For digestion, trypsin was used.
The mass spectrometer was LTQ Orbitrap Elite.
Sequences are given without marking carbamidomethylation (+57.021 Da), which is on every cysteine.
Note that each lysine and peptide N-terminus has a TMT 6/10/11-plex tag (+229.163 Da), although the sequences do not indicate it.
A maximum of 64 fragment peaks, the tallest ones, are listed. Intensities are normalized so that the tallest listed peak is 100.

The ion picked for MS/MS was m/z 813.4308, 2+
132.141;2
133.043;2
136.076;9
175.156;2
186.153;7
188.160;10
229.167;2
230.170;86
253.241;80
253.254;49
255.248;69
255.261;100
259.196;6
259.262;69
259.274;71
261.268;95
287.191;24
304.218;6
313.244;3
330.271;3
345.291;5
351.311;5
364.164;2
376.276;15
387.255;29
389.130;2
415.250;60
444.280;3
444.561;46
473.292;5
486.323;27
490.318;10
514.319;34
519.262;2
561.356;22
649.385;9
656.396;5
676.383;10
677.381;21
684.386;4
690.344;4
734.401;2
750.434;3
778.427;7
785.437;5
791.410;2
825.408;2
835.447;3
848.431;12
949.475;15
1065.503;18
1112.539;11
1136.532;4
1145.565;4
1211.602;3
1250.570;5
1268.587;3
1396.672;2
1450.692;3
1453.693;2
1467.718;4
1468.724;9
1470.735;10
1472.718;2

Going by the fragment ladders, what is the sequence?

Precursor neutral mass is 1624.847 Da (m/z 813.4308, charge state 2+).

From a start of water plus a proton (19.018), the y ions read from the C-terminal end:
y1 376.276: +357.258 = K(+229.16)
y2 490.318: +114.042 = N
y3 561.356: +71.038 = A
y4 676.383: +115.027 = D
y5 791.410: +115.027 = D
y6 848.431: +57.021 = G
y7 949.475: +101.044 = T
y8 1112.539: +163.064 = Y
y9 1211.602: +99.063 = V
The last y ion falls 414.25 short of MH+, which corresponds to a gap that may be A + N, or G + Q, after taking off the terminal +229.16 (this step gives no order)

The b ladder begins at 1.007 (a proton) and is read from the N-terminus:
b1 287.191: +286.184 = G with the terminal +229.16
b2 415.250: +128.059 = Q
b3 514.319: +99.069 = V
b4 677.381: +163.062 = Y
b5 778.427: +101.046 = T
b6 835.447: +57.020 = G
b8 1065.503: +230.056 = possibly D + D
b9 1136.532: +71.029 = A
MH+ minus water minus the last b ion: 471.31 = a gap that may be K(+229.16) + N (this step gives no order)

The peptide in the match is GQVYTGDDANK, at 1624.846 Da by calculation.

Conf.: confident, 99%
Explained peaks: 376.276: y1, 490.318: y2, 561.356: y3, 676.383: y4, 791.410: y5, 848.431: y6, 949.475: y7, 1112.539: y8, 1211.602: y9, 287.191: b1, 415.250: b2, 514.319: b3, 677.381: b4, 778.427: b5, 835.447: b6, 1065.503: b8, 1136.532: b9, 473.292: y2-NH3, 259.196: a1, 387.255: a2, 486.323: a3, 649.385: a4, 750.434: a5, 389.130: int. TGDD, 136.076: immonium Y, 230.170: tag ion